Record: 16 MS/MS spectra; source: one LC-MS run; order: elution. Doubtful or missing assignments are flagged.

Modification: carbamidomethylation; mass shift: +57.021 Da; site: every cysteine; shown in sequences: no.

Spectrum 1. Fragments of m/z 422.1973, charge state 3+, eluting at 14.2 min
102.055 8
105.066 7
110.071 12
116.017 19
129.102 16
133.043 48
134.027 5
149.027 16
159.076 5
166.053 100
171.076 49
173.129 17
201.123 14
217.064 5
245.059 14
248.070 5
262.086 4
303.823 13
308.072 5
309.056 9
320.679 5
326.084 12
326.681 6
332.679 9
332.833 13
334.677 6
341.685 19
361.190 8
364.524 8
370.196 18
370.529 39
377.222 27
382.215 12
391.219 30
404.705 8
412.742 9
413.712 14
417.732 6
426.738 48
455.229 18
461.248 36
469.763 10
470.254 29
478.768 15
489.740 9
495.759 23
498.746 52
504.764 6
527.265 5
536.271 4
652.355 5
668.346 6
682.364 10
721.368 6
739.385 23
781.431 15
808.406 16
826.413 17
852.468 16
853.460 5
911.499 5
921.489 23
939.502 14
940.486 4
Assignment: ISHRSTVASCM(ox) [99%]
Precursor error: +0.1 ppm
Source protein: Calcium/calmodulin-dependent protein kinase type II subunit alpha (CAMK2A, Q9UQM7)
Order taken from the database: I1-S2, H3-T6
Fragment assignments: 102.055 y1-CH4SO, 110.071 imm. H, 133.043 imm. C(cam), 159.076 internal-AS, 166.053 y1, 173.129 a2, 201.123 b2, 248.070 internal-SC, 262.086 y2-CH4SO, 308.072 y2-H2O, 326.084 y2, 332.679 b6-H2O(2+), 341.685 b6(2+), 382.215 b7-H2O(2+), 391.219 b7(2+), 417.732 b8-H2O(2+), 426.738 b8(2+), 461.248 b9-H2O(2+), 470.254 b9(2+), 682.364 b6, 781.431 b7, 852.468 b8, 921.489 b9-H2O, 939.502 b9

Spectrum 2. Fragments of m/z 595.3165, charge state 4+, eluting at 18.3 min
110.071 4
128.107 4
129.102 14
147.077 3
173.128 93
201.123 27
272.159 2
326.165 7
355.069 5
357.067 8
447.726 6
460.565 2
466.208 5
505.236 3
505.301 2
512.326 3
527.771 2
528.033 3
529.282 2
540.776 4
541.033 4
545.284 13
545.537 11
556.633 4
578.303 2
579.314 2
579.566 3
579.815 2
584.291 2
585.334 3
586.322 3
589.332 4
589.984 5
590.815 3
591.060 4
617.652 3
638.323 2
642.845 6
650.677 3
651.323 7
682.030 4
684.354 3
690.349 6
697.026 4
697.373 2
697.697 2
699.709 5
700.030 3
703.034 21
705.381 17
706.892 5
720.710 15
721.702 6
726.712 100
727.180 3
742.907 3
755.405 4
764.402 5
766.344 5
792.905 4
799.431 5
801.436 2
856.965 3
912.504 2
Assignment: SIAGTVKRADIKEDKDGKSRGM(ox) [90%]
Precursor error: -0.6 ppm
Source protein: Myelin expression factor 2 (MYEF2, Q9P2K5)
Order taken from the database: G4-D10, I11-E13, G17-K18, S19-M22
Fragment assignments: 173.128 a2, 201.123 b2, 272.159 b3, 326.165 y6(2+), 447.726 y8(2+), 460.565 y12(3+), 466.208 y4, 505.236 y9(2+), 545.284 y20(4+), 545.537 y20(4+)+i, 579.314 precursor-CH4SO(4+), 579.566 precursor-CH4SO(4+)+i, 579.815 precursor-CH4SO(4+)+2i, 590.815 precursor-H2O(4+), 591.060 precursor-NH3(4+), 651.323 y6, 690.349 y12(2+), 703.034 y19(3+), 726.712 y20(3+), 742.907 b14(2+), 764.402 y21(3+), 766.344 y7

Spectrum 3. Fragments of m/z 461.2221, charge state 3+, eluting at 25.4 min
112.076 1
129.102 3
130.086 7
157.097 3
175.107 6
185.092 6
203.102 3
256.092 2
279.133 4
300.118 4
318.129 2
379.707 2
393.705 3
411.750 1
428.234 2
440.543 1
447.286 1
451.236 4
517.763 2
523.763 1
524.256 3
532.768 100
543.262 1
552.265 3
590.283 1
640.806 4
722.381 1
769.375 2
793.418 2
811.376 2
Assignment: TTDPRMARSSPY [90%]
Precursor error: -0.8 ppm
Order taken from the database: P4-R5, M6-S10, P11-Y12
Fragment assignments: 175.107 a2, 185.092 b2-H2O, 203.102 b2, 279.133 y2, 300.118 b3-H2O, 318.129 b3, 523.763 y9-H2O(2+), 524.256 y9-NH3(2+), 532.768 y9(2+), 543.262 b10-H2O(2+), 552.265 b10(2+), 590.283 y10(2+), 640.806 y11(2+), 811.376 y7

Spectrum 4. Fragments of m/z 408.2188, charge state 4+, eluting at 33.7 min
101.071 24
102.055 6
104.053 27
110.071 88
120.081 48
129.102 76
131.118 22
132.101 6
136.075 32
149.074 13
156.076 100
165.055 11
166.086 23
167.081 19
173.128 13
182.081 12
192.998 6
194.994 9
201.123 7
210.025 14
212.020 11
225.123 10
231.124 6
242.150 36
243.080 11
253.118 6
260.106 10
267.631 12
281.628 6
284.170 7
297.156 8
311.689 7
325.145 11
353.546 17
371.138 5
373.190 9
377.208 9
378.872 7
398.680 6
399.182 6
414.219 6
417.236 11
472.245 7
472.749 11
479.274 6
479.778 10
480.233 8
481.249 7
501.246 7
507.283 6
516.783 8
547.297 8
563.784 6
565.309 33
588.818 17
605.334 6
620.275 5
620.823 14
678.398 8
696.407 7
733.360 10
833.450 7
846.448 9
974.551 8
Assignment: LQMQPAQHGEIIKH [99%]
Precursor error: +0.2 ppm
Order taken from the database: L1-Q2, A6-Q7, G9-I12
Fragment assignments: 101.071 imm. Q, 102.055 imm. E, 104.053 imm. M, 110.071 imm. H, 156.076 y1, 225.123 b2-NH3, 242.150 b2, 284.170 y2, 297.156 internal-QPA, 373.190 b3, 377.208 y10(3+), 417.236 y7(2+), 472.749 y8-NH3(2+), 501.246 b4, 516.783 y9(2+), 565.309 y10(2+), 620.275 internal-PAQHGE, 620.823 y11-NH3(2+), 678.398 y6-H2O, 696.407 y6

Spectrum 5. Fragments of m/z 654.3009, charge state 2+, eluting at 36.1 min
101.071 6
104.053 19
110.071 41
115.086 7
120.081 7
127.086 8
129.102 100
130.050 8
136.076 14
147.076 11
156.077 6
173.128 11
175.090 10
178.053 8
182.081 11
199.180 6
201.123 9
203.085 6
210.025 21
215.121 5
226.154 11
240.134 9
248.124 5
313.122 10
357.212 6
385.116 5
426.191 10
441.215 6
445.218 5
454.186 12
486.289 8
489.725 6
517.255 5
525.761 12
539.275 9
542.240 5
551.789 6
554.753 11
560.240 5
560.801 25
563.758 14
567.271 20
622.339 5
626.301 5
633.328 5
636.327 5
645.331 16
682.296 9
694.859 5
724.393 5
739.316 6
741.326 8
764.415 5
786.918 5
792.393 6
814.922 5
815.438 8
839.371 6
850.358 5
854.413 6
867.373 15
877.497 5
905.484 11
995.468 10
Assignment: AMNHLN(deam)GQKMY [90%]
Precursor error: +5.7 ppm
Source protein: Polypyrimidine tract-binding protein 2 (PTBP2, Q9UKA9)
Order taken from the database: A1-M2, N3-H4
Fragment assignments: 101.071 imm. Q, 104.053 imm. M, 110.071 imm. H, 136.076 imm. Y, 175.090 a2, 182.081 y1, 203.085 b2, 313.122 y2, 426.191 a4, 441.215 y3, 454.186 b4, 489.725 b9-NH3(2+), 539.275 a5, 554.753 b10-H2O(2+), 563.758 b10(2+), 567.271 b5, 626.301 y5, 682.296 b6, 739.316 b7, 741.326 y6, 850.358 b8-NH3, 854.413 y7, 867.373 b8, 995.468 b9

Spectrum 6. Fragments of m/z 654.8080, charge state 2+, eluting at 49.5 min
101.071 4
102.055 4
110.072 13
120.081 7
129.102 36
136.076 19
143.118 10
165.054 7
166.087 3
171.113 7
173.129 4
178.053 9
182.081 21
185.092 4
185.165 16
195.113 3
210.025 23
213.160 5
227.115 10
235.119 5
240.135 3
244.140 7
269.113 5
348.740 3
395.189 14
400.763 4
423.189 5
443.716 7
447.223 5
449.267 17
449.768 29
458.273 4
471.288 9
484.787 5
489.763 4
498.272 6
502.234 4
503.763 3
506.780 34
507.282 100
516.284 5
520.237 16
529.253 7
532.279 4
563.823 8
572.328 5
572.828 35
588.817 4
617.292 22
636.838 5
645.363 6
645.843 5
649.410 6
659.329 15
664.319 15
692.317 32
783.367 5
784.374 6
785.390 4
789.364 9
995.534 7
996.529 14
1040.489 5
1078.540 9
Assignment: SRPGMYPPPGSY [99%]
Precursor error: +3.5 ppm
Source protein: YLP motif-containing protein 1 (YLPM1, P49750)
Order taken from the database: S1-R2, P3-M5, P9-G10
Fragment assignments: 136.076 imm. Y, 182.081 y1, 227.115 b2-NH3, 244.140 b2, 269.113 y2, 395.189 b7(2+), 423.189 y4, 443.716 b8(2+), 502.234 y5-H2O, 520.237 y5, 529.253 b5, 617.292 y6, 664.319 a6, 692.317 b6, 789.364 b7, 1040.489 b10

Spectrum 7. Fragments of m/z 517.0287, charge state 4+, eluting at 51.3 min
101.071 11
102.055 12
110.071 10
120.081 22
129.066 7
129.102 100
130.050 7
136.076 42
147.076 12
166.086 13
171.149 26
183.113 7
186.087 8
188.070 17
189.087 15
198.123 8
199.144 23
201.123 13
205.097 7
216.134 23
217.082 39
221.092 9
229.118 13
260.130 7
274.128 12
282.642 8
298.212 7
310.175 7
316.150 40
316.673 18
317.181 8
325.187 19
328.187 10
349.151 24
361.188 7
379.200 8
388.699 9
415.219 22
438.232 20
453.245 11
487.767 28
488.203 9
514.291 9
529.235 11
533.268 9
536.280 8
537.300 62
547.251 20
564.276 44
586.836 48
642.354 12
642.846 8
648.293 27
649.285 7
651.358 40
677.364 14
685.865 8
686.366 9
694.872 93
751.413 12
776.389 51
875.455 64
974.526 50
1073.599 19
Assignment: SKYGQISEVVVVKDRETQ [99%]
Precursor error: +0.3 ppm
Source protein: Cold-inducible RNA-binding protein (CIRBP, Q14011)
Order taken from the database: S1-K2, G4-Q5, R15-T17
Fragment assignments: 101.071 imm. Q, 102.055 imm. E, 129.066 y1-H2O, 130.050 y1-NH3, 136.076 imm. Y, 147.076 y1, 171.149 internal-VV-CO, 183.113 internal-IS-H2O, 186.087 internal-GQ, 189.087 internal-SE-CO, 198.123 b2-H2O, 199.144 internal-VV, 201.123 internal-IS, 216.134 b2, 217.082 internal-SE, 221.092 internal-YG, 229.118 internal-EV, 274.128 b5-NH3(2+), 282.642 b5(2+), 298.212 internal-VVV, 310.175 internal-EVV-H2O, 316.150 internal-SEV, 328.187 internal-EVV, 349.151 internal-YGQ, 361.188 b3-H2O, 379.200 b3, 388.699 y6(2+), 415.219 internal-SEVV, 438.232 y7(2+), 487.767 y8(2+), 533.268 y4, 536.280 a5, 537.300 y9(2+), 547.251 b5-NH3, 564.276 b5, 586.836 y10(2+), 642.354 y11-H2O(2+), 642.846 y11-NH3(2+), 648.293 y5, 651.358 y11(2+), 677.364 b6, 685.865 y12-H2O(2+), 686.366 y12-NH3(2+), 694.872 y12(2+), 751.413 y13(2+), 776.389 y6, 875.455 y7, 974.526 y8, 1073.599 y9

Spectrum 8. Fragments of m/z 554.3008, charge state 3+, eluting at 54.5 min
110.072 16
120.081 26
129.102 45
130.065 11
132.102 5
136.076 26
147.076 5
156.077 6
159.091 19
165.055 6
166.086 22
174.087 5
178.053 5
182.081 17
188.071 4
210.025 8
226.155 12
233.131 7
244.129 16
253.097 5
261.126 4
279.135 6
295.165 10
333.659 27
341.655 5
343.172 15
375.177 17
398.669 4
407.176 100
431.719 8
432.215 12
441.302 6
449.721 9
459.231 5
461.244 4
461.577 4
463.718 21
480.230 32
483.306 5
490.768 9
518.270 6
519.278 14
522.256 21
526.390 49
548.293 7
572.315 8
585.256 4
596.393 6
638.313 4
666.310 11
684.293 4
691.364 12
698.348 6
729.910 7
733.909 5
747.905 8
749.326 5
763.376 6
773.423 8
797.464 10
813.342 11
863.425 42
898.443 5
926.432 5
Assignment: NSTRLPKPSRDELF as its M+1 isotope [99%]
Source protein: Carnitine O-palmitoyltransferase 2, mitochondrial (CPT2, P23786)
Order taken from the database: T3-R4, P6-K7, P8-E12
Fragment assignments: 120.081 imm. F, 166.086 y1, 174.087 a2, 375.177 y6-NH3(2+), 432.215 y7(2+), 459.231 b4, 548.293 precursor-NH3(3+), 572.315 b5, 691.364 b12(2+), 698.348 internal-PSRDEL, 729.910 y12(2+), 747.905 b13(2+), 773.423 y13(2+), 797.464 b7, 863.425 y7

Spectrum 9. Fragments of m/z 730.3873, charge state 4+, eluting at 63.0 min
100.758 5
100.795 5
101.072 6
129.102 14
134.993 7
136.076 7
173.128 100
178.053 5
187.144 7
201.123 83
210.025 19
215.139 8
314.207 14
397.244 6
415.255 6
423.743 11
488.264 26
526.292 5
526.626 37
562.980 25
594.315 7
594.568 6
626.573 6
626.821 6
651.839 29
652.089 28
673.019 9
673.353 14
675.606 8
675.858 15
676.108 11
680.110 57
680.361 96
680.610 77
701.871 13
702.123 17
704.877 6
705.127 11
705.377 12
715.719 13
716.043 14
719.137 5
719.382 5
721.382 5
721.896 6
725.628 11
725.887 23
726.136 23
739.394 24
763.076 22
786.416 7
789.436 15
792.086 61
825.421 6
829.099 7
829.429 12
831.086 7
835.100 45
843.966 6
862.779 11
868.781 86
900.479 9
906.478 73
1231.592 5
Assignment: TVLTESAAKNTDAVRAAKDEVSESRRL as its M+1 isotope [70%] / TVLTESAAKN(deam)TDAVRAAKDEVSESRRL [30%]
A deamidated peptide is hard to tell from a heavier isotope of the unmodified one.
Source protein: Neurofilament light polypeptide (NEFL, P07196)
Fragment assignments, taking the likeliest candidate: 173.128 a2, 187.144 internal-LT-CO, 201.123 b2, 215.139 internal-LT, 314.207 b3, 397.244 b4-H2O, 415.255 b4, 423.743 y7(2+), 488.264 y8(2+), 526.292 b5-H2O, 562.980 y15(3+), 651.839 y24(4+), 652.089 y24(4+)+i, 673.019 y18(3+), 673.353 y18(3+)+i, 680.110 y25(4+), 680.361 y25(4+)+i, 680.610 y25(4+)+2i, 704.877 y26(4+), 705.127 y26(4+)+i, 705.377 y26(4+)+2i, 715.719 y19(3+), 725.887 precursor-NH3(4+), 726.136 precursor-NH3(4+)+i, 739.394 y20(3+), 763.076 y21(3+), 792.086 y22(3+), 825.421 b24(3+), 835.100 y23(3+), 843.966 y15(2+), 868.781 y24(3+), 906.478 y25(3+)

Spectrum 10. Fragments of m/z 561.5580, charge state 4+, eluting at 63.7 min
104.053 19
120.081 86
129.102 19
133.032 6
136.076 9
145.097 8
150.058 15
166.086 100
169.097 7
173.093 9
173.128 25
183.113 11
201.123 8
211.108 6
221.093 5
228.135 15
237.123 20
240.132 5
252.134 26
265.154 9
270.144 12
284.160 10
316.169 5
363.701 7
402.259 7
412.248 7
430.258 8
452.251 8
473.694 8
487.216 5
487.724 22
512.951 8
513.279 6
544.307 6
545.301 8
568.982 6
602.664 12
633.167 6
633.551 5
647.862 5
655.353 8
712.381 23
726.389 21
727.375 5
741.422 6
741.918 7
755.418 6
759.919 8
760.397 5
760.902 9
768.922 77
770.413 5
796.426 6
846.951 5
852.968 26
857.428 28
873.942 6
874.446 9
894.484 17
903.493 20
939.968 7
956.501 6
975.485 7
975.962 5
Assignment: VQEKTKHKSEVEIPATVTAF as its M+1 isotope [90%]
Source protein: Beta-adducin (ADD2, P35612)
Order taken from the database: V1-Q2, E3-V11, V17-T18
Fragment assignments: 120.081 imm. F, 145.097 internal-AT-CO, 166.086 y1, 169.097 internal-PA, 173.093 internal-AT, 173.128 internal-TV-CO, 183.113 internal-TV-H2O, 201.123 internal-TV, 211.108 b2-NH3, 228.135 b2, 237.123 y2, 252.134 internal-PAT-H2O, 270.144 internal-PAT, 512.951 b13(3+), 545.301 b14(3+), 568.982 b15(3+), 602.664 b16(3+), 647.862 b11(2+), 712.381 b12(2+), 759.919 b13-H2O(2+), 768.922 b13(2+), 852.968 b15(2+), 894.484 b16-H2O(2+), 903.493 b16(2+)

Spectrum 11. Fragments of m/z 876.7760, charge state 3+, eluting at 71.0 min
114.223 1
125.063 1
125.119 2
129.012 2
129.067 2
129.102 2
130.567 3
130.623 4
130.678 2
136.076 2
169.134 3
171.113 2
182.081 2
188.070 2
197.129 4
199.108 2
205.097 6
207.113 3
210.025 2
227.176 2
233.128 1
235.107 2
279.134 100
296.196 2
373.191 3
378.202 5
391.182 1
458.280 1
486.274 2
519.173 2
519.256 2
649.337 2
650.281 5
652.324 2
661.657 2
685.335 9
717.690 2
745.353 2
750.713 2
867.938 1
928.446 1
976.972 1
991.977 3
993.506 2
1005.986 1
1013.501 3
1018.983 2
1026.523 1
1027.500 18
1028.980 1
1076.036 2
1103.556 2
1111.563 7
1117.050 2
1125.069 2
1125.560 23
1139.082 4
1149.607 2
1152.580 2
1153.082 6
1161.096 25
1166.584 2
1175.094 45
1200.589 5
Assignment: TPSLSETVNRDGPRQDTQAPVVPY as its M+1 isotope [90%]
Source protein: Nuclear pore complex protein Nup205 (NUP205, Q92621)
Order taken from the database: T1-P2, S3-D11, G12-Q18, P20-V21
Fragment assignments: 136.076 imm. Y, 169.134 internal-PV-CO, 171.113 a2, 182.081 y1, 197.129 internal-PV, 199.108 b2, 279.134 y2, 296.196 internal-PVV, 378.202 y3, 991.977 b18(2+), 1018.983 b19-NH3(2+), 1027.500 b19(2+), 1117.050 b21-NH3(2+), 1125.560 b21(2+), 1166.584 b22-NH3(2+), 1175.094 b22(2+), 1200.589 b11

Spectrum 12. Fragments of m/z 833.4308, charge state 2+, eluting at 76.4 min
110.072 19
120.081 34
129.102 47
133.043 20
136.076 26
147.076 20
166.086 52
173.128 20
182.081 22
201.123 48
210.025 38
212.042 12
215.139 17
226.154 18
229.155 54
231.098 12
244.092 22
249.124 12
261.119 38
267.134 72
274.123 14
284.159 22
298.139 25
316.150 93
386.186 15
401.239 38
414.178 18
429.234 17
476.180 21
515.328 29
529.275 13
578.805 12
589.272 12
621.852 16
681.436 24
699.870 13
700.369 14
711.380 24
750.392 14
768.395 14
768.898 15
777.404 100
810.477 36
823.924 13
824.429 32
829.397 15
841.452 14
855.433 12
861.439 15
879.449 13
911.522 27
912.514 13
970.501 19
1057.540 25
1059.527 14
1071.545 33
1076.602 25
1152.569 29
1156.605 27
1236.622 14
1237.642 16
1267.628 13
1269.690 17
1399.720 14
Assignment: ISDICPKKDVLETF as its M+1 isotope [99%]
Source protein: CD9 antigen (CD9, P21926)
Order taken from the database: I1-S2, P6-D9
Fragment assignments: 120.081 imm. F, 133.043 imm. C(cam), 166.086 y1, 173.128 a2, 201.123 b2, 249.124 y2-H2O, 267.134 y2, 298.139 b3-H2O, 316.150 b3, 386.186 internal-CPK, 401.239 a4, 429.234 b4, 476.180 internal-SDIC, 529.275 b9(2+), 578.805 b10(2+), 589.272 b5, 699.870 b12(2+), 700.369 b12(2+)+i, 750.392 b13(2+), 823.924 precursor-H2O(2+), 824.429 precursor-H2O(2+)+i, 1057.540 b9, 1076.602 y9, 1156.605 b10, 1236.622 y10, 1269.690 b11

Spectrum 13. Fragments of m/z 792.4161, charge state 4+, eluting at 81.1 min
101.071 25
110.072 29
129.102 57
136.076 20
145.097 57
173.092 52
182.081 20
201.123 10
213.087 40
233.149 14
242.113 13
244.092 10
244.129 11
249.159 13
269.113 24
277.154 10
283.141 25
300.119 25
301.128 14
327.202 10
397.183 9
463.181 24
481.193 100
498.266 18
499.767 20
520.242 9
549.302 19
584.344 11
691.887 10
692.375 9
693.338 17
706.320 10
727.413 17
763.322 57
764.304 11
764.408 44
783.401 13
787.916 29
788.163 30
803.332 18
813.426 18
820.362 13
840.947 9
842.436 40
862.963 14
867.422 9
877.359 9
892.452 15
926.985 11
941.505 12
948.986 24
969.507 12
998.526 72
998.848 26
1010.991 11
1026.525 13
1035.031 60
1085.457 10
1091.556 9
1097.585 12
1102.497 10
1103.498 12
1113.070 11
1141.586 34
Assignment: TAAEEELRQIKINEVQTDVGVDTKHQTL as its M+1 isotope [99%]
Source protein: Twinfilin-1 (TWF1, Q12792)
Order taken from the database: T1-A2, E4-I10, N13-E14, T17-D18, T23-K24, H25-Q26, T27-L28
Fragment assignments: 101.071 imm. Q, 110.072 imm. H, 145.097 a2, 173.092 b2, 233.149 y2, 244.092 internal-NE, 244.129 b3, 498.266 y4, 499.767 y9(2+), 549.302 y10(2+), 691.887 b12(2+), 727.413 y6, 787.916 precursor-NH3(4+), 788.163 precursor-NH3(4+)+i, 813.426 b14(2+), 842.436 y7, 862.963 b15(2+), 892.452 y16(2+), 926.985 b16(2+), 941.505 y8, 948.986 y17(2+), 998.526 y9, 1026.525 b18-NH3(2+), 1035.031 b18(2+), 1097.585 y10, 1113.070 b20(2+), 1141.586 b10

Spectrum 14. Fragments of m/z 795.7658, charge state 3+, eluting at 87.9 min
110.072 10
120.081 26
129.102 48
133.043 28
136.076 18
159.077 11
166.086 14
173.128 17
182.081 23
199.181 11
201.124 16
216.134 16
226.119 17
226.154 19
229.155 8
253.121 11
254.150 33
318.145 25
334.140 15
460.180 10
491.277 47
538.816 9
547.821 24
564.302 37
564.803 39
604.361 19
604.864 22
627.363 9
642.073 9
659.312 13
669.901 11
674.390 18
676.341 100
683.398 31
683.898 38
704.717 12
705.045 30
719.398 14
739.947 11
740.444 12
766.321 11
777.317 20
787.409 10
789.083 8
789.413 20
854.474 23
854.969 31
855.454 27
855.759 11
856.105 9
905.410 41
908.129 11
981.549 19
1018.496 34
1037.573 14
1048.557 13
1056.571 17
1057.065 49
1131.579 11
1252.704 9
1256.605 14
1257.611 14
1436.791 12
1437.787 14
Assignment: ASLPQVERGVSKIIGGDPKGNNF as its M+2 isotope [90%]
Source protein: WD repeat-containing protein 1 (WDR1, O75083)
Order taken from the database: A1-S2, P4-V10, S11-K12, G15-D17, P18-N22
Fragment assignments: 120.081 imm. F, 159.077 b2, 166.086 y1, 254.150 b3-H2O, 659.312 y6-NH3, 674.390 b13-H2O(2+), 676.341 y6, 683.398 b13(2+), 683.898 b13(2+)+i, 704.717 y20(3+), 705.045 y20(3+)+i, 789.413 precursor-NH3(3+), 854.474 b17(2+), 854.969 b17(2+)+i, 905.410 y9, 1018.496 y10, 1037.573 b10, 1056.571 y20(2+), 1057.065 y20(2+)+i, 1131.579 y11, 1252.704 b12

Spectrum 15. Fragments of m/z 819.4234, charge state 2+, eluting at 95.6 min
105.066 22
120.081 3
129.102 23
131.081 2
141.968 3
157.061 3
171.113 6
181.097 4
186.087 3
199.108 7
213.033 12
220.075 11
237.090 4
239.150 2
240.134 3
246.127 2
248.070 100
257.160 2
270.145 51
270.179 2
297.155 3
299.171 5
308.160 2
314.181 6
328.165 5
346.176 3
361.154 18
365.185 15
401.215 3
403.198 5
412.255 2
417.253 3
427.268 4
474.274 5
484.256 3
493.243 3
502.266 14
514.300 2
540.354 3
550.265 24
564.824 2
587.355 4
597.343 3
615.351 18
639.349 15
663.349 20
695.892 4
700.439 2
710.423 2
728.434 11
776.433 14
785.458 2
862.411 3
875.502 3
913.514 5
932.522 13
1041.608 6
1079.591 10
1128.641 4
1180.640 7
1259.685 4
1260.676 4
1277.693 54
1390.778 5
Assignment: SCLPTFGVIIGQKSM [99%]
Precursor error: +0.3 ppm
Source protein: Peroxisomal multifunctional enzyme type 2 (HSD17B4, P51659)
Order taken from the database: S1-C2, S14-M15
Fragment assignments: 120.081 imm. F, 171.113 internal-IG, 181.097 internal-PT-H2O, 186.087 internal-GQ, 199.108 internal-PT, 220.075 a2, 237.090 y2, 248.070 b2, 257.160 internal-QK, 270.179 internal-GVI, 299.171 internal-IGQ, 314.181 internal-GQK, 328.165 internal-PTF-H2O, 346.176 internal-PTF, 361.154 b3, 365.185 y3, 401.215 internal-GQKS, 403.198 internal-PTFG, 412.255 internal-IIGQ, 417.253 internal-FGVI, 427.268 internal-IGQK, 493.243 y4, 502.266 internal-PTFGV, 550.265 y5, 615.351 internal-PTFGVI, 639.349 y12(2+), 663.349 y6, 695.892 y13(2+), 776.433 y7, 862.411 b8, 875.502 y8, 932.522 y9, 1079.591 y10, 1180.640 y11, 1259.685 y12-H2O, 1260.676 y12-NH3, 1277.693 y12, 1390.778 y13

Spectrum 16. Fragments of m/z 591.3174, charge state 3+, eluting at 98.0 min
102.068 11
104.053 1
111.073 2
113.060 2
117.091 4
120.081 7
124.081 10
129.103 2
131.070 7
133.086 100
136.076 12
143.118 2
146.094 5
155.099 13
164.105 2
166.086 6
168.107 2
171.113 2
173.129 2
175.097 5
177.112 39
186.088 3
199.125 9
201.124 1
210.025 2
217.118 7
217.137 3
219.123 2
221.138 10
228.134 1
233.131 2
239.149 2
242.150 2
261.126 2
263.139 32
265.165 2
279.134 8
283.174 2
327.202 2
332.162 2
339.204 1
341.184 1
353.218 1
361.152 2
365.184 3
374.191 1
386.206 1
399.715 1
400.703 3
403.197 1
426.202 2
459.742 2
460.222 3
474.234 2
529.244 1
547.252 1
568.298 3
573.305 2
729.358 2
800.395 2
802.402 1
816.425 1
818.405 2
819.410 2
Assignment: M(ox)IAQSVTAVAGLVSYPF as its M+2 isotope [90%]
Source protein: ADP/ATP translocase 1 (SLC25A4, P12235)
Order taken from the database: M1-I2, V6-A8, V9-S14
Fragment assignments: 104.053 imm. M, 120.081 imm. F, 136.076 imm. Y, 166.086 y1, 228.134 internal-VAG, 233.131 a2, 242.150 internal-AVA, 261.126 b2, 263.139 y2, 332.162 b3, 386.206 internal-AQSV, 426.202 y3, 460.222 b4, 529.244 b5-H2O, 547.252 b5, 729.358 b7-H2O, 800.395 b8-H2O, 818.405 b8, 819.410 b8+i

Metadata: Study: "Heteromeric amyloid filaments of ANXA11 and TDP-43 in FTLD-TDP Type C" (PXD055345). Sample: Homo sapiens. The sample: material: prefrontal cortex, sarkosyl-insoluble filament extract; clinical group: FTLD-TDP type C; extract: sarkosyl-insoluble, chymotrypsin digest; fraction: 3. Cleaved with chymotrypsin. Spectra from Q Exactive Plus, fragmentation method HCD.